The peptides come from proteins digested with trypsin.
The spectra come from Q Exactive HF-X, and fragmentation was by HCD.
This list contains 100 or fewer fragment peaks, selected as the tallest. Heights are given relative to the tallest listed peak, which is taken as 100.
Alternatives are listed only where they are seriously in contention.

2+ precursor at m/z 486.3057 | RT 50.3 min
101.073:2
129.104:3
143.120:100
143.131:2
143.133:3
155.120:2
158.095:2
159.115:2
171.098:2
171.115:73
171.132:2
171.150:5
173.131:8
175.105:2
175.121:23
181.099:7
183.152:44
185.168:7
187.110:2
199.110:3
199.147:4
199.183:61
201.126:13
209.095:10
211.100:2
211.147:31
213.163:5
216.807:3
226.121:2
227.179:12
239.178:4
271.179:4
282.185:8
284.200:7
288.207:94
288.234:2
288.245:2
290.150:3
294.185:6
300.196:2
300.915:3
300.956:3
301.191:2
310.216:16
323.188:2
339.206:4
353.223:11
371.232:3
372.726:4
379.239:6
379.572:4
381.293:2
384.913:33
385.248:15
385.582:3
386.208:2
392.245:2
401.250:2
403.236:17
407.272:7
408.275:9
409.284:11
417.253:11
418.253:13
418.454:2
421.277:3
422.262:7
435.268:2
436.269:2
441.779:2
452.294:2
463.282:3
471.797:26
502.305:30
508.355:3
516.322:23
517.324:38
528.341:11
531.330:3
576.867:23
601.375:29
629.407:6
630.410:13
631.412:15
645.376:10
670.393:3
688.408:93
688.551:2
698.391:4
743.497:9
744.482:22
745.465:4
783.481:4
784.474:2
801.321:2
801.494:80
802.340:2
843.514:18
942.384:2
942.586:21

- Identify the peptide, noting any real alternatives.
  AVLSVVDLR 99%

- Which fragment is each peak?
  y1 +R	175.121
y2 +L	288.207
y3 +D	403.236
y4 +V	502.305
y5 +V	601.375
y5 2+	301.191
y6 +S	688.408
y7 +L	801.494
y7 2+	401.250
b2 +AV	171.115
b3 +L	284.200
b4 +S	371.232
y1-NH3	158.095
y2-NH3	271.179
y3-NH3	386.208
y6-H2O	670.393
y7-H2O	783.481
y7-NH3	784.474
y7-H2O 2+	392.245
y8-H2O 2+	441.779
b4-H2O	353.223
b5-H2O	452.294
a2	143.120
internal-SV-CO	159.115
internal-VV-CO	171.150
internal-LS-CO	173.131
internal-VL-CO	185.168
internal-SV	187.110
internal-VV	199.147
internal-LS	201.126
internal-VL	213.163
internal-VLS-H2O	282.185
internal-VLS	300.196

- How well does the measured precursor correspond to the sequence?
  We calculate m/z 486.2978, so the error is +16.2 ppm.

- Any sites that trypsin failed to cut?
  None were missed.

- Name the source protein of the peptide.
  Probable GTP-binding protein EngB (yihA, A0A2R7ZZL0, Carnobacterium divergens), residues 108 to 116 (other genes whose proteins hold it: 1).

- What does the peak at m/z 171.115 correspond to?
  The peak at m/z 171.115 is b2: the first 2 residues (AV), charge 1+.